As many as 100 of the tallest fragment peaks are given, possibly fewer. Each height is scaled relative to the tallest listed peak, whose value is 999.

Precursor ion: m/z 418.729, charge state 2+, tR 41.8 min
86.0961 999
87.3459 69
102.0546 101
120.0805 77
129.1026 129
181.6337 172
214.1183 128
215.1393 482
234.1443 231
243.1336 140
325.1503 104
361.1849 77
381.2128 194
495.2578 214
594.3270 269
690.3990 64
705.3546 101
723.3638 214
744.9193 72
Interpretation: LEVNFSK - secure
PTMs: none | Share of listed intensity explained: 87% | Bonds covered: 5 of 6 | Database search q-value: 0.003 | Residues the ladder does not order: S6-K7
Fragment assignments: {"86.0961": "Imm-L/I", "102.0546": "Imm-E", "120.0805": "Imm-F", "129.1026": "y1-H2O", "214.1183": "int(VN)", "215.1393": "a2", "234.1443": "y2", "243.1336": "b2", "361.1849": "int(VNF)", "381.2128": "y3", "495.2578": "y4", "594.3270": "y5", "705.3546": "y6-H2O", "723.3638": "y6"}

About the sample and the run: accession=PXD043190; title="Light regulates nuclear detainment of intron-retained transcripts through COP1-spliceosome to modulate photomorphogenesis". This one is from Arabidopsis thaliana. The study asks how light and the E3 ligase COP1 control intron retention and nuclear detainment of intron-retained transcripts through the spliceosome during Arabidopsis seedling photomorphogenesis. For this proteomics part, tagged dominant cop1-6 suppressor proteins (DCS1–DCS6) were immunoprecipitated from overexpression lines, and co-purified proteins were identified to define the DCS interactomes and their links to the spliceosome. Sample details: genotype: DCS2 overexpression (YFP tag); treatment: immunoprecipitation bait DCS2 (YFP tag). Proteins were proteolysed with trypsin. Acquisition details: instrument Orbitrap Fusion, fragmentation HCD.